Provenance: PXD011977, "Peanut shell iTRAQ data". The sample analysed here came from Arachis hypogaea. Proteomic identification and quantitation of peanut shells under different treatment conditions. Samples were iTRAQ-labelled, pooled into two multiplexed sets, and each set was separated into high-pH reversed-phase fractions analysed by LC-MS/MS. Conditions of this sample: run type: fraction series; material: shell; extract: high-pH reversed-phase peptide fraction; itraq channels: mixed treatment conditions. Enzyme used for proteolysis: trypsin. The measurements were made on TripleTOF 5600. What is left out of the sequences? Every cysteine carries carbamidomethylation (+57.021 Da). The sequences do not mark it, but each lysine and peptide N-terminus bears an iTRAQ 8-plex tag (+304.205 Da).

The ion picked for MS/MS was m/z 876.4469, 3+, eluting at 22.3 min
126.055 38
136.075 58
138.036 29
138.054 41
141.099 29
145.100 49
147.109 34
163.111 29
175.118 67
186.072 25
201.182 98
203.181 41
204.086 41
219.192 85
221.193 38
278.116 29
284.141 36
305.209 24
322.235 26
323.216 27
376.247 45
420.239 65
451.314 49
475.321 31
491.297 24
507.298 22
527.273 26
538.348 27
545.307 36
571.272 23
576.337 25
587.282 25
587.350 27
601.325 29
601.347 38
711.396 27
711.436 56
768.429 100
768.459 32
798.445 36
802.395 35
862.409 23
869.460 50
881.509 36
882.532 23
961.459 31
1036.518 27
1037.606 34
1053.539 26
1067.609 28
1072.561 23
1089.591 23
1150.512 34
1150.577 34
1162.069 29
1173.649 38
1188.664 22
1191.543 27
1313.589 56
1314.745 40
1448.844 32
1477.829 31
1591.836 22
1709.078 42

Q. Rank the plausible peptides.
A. DKEGYIYGGYASQPWER
Estimated confidence: confident

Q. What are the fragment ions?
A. Imm-Y at 136.075; y1 at 175.118; b1 at 420.239; b3²⁺ at 491.297; y4 at 587.282; b5²⁺ at 601.347; y6 at 802.395; b10-NH3²⁺ at 869.460; y10 at 1150.512; y11 at 1313.589; b6 at 1314.745; b7 at 1477.829; b9 at 1591.836

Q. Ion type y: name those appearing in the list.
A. y1, y4, y6, y10 and y11.

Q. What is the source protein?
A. TLDc domain-containing protein (Ahy_A06g028315, A0A445CQS7), residues 281 to 297.

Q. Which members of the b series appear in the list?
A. b1, b3, b5, b6, b7 and b9.

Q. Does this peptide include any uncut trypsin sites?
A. The missed-cleavage count is 1, with no cut after K2.